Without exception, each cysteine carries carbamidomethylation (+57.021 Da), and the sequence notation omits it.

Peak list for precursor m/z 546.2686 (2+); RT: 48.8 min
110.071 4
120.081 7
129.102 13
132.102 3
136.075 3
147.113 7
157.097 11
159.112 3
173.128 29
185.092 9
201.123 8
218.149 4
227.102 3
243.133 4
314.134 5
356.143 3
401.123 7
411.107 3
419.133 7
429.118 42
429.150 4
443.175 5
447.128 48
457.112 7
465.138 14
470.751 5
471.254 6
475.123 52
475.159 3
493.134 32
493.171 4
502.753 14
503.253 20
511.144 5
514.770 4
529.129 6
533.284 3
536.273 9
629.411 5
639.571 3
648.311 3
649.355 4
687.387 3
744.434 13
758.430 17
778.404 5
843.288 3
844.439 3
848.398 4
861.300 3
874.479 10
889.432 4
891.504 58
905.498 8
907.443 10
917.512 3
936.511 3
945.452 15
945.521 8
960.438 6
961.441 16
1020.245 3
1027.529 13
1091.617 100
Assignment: SPEELKM[+15.9949]EL, 90%
Formula: C46H78N10O18S; Calculated monoisotopic mass: 1090.5216 Da; Error: +0.9 ppm; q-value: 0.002; Protein: Glia maturation factor gamma (GMFG, O60234); Order not shown by the fragments: K6-E8
Fragment assignments: 502.753 y8 2+; 157.097 a2; 907.443 y7; 185.092 b2; 536.273 y4; 960.438 b8; 314.134 b3; 778.404 y6; 443.175 b4; 470.751 y8-CH4SO 2+; 649.355 y5; 243.133 y2-H2O; 889.432 y7-H2O; 132.102 y1
Probably co-isolated: SIFDGRVVAK, charge 2, m/z 546.31; its peaks: 147.113 y1; 201.123 b2; 218.149 y2; 629.411 y6; 744.434 y7; 874.479 b8; 891.504 y8; 945.521 b9

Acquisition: The sample under study is from Homo sapiens. The analysis was done without digesting the sample with a protease. Acquisition was done on Orbitrap Fusion Lumos.